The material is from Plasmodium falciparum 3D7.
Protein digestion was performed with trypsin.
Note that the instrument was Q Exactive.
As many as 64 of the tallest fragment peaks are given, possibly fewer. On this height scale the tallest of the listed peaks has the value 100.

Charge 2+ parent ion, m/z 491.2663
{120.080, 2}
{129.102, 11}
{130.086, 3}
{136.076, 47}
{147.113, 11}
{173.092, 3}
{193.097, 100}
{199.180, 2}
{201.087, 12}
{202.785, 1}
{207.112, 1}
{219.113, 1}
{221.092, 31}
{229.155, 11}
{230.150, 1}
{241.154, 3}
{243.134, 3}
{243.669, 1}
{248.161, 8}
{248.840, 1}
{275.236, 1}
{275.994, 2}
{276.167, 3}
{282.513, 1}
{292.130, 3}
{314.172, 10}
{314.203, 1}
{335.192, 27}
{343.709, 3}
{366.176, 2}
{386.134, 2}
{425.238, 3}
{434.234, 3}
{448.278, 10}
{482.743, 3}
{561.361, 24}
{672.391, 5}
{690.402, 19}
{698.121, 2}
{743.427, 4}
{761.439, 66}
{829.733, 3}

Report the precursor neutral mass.
With 1.00728 as the proton mass, (m/z − 1.00728) × 2 = 980.518 Da.

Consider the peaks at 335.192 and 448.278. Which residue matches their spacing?
The match is leucine or isoleucine (L/I): gap 113.086, residue mass 113.084.

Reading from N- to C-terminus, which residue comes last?
Lysine [K].

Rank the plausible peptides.
GYAELLSTK
Assignment confidence: 99%

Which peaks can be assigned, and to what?
147.113 (y1), 248.161 (y2), 335.192 (y3), 448.278 (y4), 561.361 (y5), 690.402 (y6), 761.439 (y7), 221.092 (b2), 292.130 (b3), 129.102 (y1-H2O), 130.086 (y1-NH3), 230.150 (y2-H2O), 672.391 (y6-H2O), 743.427 (y7-H2O), 193.097 (a2), 173.092 (internal-AE-CO), 201.087 (internal-AE), 243.134 (internal-EL), 314.172 (internal-AEL), 136.076 (imm. Y)